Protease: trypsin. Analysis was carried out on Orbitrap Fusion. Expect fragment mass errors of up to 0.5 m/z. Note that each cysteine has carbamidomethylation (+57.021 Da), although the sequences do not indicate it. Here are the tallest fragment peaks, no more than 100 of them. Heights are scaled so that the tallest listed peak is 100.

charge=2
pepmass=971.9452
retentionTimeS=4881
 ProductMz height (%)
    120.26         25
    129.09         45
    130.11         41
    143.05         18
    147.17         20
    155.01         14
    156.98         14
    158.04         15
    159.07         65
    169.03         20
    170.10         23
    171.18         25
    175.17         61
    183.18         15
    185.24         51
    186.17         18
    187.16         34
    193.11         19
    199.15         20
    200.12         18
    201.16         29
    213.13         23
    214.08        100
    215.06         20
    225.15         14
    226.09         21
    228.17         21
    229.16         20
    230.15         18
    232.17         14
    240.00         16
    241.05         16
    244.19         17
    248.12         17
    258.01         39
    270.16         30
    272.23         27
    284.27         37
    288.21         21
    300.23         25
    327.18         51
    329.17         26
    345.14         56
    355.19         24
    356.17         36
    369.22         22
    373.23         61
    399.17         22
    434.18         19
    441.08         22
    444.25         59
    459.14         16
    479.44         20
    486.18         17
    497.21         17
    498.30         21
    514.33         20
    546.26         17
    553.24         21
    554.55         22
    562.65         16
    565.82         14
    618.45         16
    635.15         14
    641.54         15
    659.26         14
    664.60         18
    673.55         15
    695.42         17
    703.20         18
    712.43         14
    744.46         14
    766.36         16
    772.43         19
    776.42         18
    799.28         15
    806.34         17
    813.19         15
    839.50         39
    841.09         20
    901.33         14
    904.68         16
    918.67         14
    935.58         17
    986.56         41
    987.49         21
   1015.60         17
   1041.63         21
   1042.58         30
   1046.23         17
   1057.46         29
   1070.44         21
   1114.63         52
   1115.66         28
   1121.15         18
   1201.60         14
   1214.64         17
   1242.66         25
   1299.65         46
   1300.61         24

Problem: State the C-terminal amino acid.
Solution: R, arginine.

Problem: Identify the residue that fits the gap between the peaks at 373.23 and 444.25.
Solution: Delta = 71.02; match: alanine (A) (residue mass 71.04).

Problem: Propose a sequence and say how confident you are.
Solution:
- WWAAEGQGAFGSFNGTTR [0.99]

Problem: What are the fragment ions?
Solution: 120.26 -> F immonium, 175.17 -> y1, 345.14 -> a2, 355.19 -> b2-H2O, 373.23 -> b2, 434.18 -> y4, 444.25 -> b3, 497.21 -> b4-H2O, 695.42 -> y6, 839.50 -> y8, 986.56 -> y9, 987.49 -> y9+i, 1057.46 -> y10, 1114.63 -> y11, 1115.66 -> y11+i, 1242.66 -> y12, 1299.65 -> y13, 1300.61 -> y13+i

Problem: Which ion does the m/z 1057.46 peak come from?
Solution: That's y10 at m/z 1057.46, in other words the last 10 residues (AFGSFNGTTR), charge 1+.